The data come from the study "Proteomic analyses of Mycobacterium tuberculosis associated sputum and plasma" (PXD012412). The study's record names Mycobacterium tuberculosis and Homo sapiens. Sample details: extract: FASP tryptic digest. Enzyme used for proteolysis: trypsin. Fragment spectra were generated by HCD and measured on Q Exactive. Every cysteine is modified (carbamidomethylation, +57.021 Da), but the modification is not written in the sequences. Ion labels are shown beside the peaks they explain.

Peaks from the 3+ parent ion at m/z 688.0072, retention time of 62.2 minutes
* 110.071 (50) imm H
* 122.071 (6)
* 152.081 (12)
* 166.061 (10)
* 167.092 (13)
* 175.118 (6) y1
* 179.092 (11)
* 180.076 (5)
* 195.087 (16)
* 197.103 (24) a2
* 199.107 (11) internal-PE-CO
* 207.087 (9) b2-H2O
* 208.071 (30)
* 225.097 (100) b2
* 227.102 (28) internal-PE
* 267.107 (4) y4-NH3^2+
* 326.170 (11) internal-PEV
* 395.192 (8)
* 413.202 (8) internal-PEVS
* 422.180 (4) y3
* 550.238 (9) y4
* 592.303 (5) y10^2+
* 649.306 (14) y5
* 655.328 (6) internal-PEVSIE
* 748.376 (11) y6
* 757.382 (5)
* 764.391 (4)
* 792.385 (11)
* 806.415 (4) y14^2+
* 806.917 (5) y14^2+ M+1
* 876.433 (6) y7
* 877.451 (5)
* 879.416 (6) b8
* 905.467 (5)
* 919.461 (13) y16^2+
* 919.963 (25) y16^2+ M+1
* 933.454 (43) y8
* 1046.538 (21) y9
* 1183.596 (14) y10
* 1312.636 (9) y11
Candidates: {"SHPEVSIEHLGQVVQCSR": "99%"}
Share of listed intensity explained: 76%
Bond coverage: 12 of 17
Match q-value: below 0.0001
Protein: Mucin-5AC (MUC5AC, P98088)
Protein's organism: Homo sapiens
Neutral mass: 2061.000 Da
Order not shown by the fragments: S1-H2, P3-E4, V5-I7, C16-S17